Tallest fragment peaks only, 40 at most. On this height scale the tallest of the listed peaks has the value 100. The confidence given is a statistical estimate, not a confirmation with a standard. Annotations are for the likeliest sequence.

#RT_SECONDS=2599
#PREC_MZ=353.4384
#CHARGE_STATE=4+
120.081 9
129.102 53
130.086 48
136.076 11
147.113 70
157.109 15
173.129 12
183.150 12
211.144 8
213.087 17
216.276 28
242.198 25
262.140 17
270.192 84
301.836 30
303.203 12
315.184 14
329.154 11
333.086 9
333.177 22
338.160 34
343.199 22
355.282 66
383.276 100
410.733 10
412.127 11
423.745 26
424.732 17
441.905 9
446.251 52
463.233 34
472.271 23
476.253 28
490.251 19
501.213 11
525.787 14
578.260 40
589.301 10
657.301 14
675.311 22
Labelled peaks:
- 147.113: y1 +K
- 262.140: y2 +D
- 333.177: y3 +A
- 441.905: y10^3
- 343.199: b5^2
- 424.732: b6^2 +Y
- 490.251: b7^2 +M
- 129.102: y1-H2O
- 130.086: y1-NH3
- 136.076: imm. Y
Top hit: SWRVRYMVADK [0.99]
Modifications: none
Elemental formula: C63H99N19O16S
Theoretical neutral mass: 1409.7238 Da
Error: +0.5 ppm
Matched intensity: 27%
Observed mass: 1409.724 Da
Residues the ladder does not order: W2-R5

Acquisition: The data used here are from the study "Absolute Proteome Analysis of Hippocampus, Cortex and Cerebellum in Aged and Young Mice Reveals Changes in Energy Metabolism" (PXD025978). Taxonomy: Mus musculus. The sample: strain: C57BL/10J; extract: SDS lysate, MED FASP LysC and trypsin digest. Proteolysis was carried out with trypsin. Acquisition details: instrument Q Exactive HF, fragmentation HCD.